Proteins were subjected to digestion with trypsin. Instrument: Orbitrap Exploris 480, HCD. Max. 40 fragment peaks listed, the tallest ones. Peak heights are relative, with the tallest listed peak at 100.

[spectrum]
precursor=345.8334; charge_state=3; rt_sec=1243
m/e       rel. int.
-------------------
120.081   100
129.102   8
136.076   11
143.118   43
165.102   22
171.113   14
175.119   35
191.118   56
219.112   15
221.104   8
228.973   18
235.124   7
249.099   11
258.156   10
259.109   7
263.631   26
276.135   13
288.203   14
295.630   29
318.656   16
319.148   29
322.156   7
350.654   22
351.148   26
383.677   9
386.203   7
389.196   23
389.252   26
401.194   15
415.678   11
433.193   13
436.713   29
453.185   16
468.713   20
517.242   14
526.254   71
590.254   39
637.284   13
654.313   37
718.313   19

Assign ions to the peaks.
120.081 (F immonium), 143.118 (a2), 171.113 (b2), 175.119 (y1), 258.156 (y2-CH4SO), 263.631 (y4-CH4SO 2+), 295.630 (y4 2+), 322.156 (y2), 351.148 (y5-NH3 2+), 389.196 (y3-CH4SO), 401.194 (y6-CH4SO 2+), 433.193 (y6 2+), 436.713 (y7-CH4SO 2+), 468.713 (y7 2+), 526.254 (y4-CH4SO), 590.254 (y4), 654.313 (y5-CH4SO), 718.313 (y5)

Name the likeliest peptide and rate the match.
- VAFQHMM[Oxidation]R | 95%

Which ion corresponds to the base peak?
m/z 120.081 is assigned as F immonium, that is, the immonium ion of phenylalanine.

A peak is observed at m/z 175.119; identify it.
m/z 175.119 = y1; the last residue (R), charge 1+.

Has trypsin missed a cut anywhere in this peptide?
Missed sites: 0.